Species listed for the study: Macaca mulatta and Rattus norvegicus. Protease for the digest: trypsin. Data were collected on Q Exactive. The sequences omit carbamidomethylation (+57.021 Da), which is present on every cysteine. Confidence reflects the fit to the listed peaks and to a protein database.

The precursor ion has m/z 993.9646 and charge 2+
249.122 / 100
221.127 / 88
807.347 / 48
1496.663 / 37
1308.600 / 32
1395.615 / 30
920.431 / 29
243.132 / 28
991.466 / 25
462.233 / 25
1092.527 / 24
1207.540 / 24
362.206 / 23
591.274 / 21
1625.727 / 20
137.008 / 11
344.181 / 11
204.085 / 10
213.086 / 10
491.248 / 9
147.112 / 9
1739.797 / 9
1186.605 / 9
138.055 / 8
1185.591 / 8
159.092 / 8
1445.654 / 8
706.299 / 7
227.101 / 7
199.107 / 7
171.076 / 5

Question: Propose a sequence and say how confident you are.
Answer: TFLETSTDTAITN(deam)EWEK
Reliability: 99%

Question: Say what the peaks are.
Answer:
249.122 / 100 b2
221.127 / 88 a2
807.347 / 48 y6
1496.663 / 37 y13
1308.600 / 32 y11
1395.615 / 30 y12
920.431 / 29 y7
243.132 / 28 LE internal
991.466 / 25 y8
462.233 / 25 y3
1092.527 / 24 y9
1207.540 / 24 y10
362.206 / 23 b3
591.274 / 21 y4
1625.727 / 20 y14
137.008 / 11 ?
344.181 / 11 LET internal
204.085 / 10 ?
213.086 / 10 ?
491.248 / 9 b4
147.112 / 9 y1
1739.797 / 9 ?
1186.605 / 9 ?
138.055 / 8 ?
1185.591 / 8 ?
159.092 / 8 immonium W
1445.654 / 8 ?
706.299 / 7 y5
227.101 / 7 ?
199.107 / 7 ?
171.076 / 5 ?